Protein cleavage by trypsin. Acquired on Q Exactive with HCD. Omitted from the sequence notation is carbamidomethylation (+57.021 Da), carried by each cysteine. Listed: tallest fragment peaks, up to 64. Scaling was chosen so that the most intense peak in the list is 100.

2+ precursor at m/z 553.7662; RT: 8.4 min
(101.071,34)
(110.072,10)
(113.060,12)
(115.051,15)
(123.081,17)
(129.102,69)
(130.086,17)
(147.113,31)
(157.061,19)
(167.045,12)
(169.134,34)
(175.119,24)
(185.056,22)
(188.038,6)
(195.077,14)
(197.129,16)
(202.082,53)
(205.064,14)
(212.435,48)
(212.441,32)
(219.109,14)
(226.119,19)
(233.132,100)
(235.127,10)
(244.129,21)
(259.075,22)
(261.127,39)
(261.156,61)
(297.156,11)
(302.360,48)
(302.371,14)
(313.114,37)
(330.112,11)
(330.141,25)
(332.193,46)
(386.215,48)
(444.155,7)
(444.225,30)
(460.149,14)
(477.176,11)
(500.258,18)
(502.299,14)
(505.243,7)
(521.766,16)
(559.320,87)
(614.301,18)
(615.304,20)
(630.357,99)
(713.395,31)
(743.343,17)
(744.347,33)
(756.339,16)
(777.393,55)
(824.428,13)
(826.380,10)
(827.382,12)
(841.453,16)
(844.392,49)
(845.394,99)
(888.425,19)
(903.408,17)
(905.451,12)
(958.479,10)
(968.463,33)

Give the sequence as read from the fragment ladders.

The precursor sits at m/z 553.7662 with charge 2+, so the neutral mass is 1105.518 Da.

We read the y series from the C-terminus, starting from water plus a proton (19.018):
y1 147.113: +128.095 = K
y2 261.156: +114.043 = N
y3 332.193: +71.037 = A
y5 502.299: +170.106 = a gap consistent with A + V, or G + L/I
y6 559.320: +57.021 = G
y7 630.357: +71.037 = A
y8 777.393: +147.036 = M(+15.99)
y9 905.451: +128.058 = Q
What is left from the last y ion to MH+: 201.07 = a gap consistent with N + S

b-ion ladder, read starting at the N-terminus, from a single proton (1.007):
b2 202.082: +201.075 = a gap consistent with N + S
b3 330.141: +128.059 = Q
b4 477.176: +147.035 = M(+15.99)

Combined: [201.075]QM(+15.99)AG[170.106]ANK. These steps give only the mass of each gap.

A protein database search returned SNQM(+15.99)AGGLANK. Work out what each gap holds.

- SN: calculated 201.075, observed 201.075
- GL: calculated 170.106, observed 170.106
Total: 1105.519 Da calculated, 1105.518 Da from the precursor.

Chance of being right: 99%
Labelled peaks:
Q immonium: 101.071
y1-H2O: 129.102
y1-NH3: 130.086
y1: 147.113
b2-NH3: 185.056
b2: 202.082
y2-NH3: 244.129
y2: 261.156
b3-NH3: 313.114
b3: 330.141
y3: 332.193
b4-NH3: 460.149
b4: 477.176
y5: 502.299
prec-CH4SO++: 521.766
y6: 559.320
y7: 630.357
y8-CH4SO: 713.395
y8: 777.393
y9-CH4SO: 841.453
y9-NH3: 888.425
y9: 905.451